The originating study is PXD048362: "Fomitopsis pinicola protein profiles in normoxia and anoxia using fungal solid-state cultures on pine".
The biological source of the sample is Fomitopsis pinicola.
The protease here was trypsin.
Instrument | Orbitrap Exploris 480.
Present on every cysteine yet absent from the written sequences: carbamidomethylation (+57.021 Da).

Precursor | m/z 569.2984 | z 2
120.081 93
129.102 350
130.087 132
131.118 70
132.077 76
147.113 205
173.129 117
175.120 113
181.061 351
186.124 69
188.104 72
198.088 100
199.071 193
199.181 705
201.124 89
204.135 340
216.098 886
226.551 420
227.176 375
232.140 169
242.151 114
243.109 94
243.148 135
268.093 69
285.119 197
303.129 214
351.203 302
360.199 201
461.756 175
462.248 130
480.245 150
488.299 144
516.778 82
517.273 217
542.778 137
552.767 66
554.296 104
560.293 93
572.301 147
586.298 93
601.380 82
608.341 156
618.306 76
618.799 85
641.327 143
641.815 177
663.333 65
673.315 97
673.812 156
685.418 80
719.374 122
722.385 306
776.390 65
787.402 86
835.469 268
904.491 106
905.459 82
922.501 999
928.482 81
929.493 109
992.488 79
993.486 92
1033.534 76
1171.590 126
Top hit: SQSLNKEFGK [99%]
PTMs: none | Calculated monoisotopic mass: 1136.5826 Da | Error: -0.3 ppm | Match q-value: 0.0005 | Source protein: NAD-binding protein (FOMPIDRAFT_1032157, S8F5J6) | Location: 177-186 | Precursor neutral mass: 1136.582 Da
Matched peaks: Imm-F = 120.081, y1-H2O = 129.102, y1-NH3 = 130.087, y1 = 147.113, internal SL-CO = 173.129, y2-H2O = 186.124, a2 = 188.104, b2-H2O = 198.088, b2-NH3 = 199.071, internal SL = 201.124, y2 = 204.135, b2 = 216.098, internal NK = 243.148, b3-H2O = 285.119, b3 = 303.129, y3 = 351.203, y8^2+ = 461.756, y4 = 480.245, y9-H2O^2+ = 516.778, y9-NH3^2+ = 517.273, p-H2O^2+ = 560.293, y5 = 608.341, b6-NH3 = 641.327, y6 = 722.385, b7 = 787.402, y7 = 835.469, y8-H2O = 904.491, y8 = 922.501, y9-NH3 = 1033.534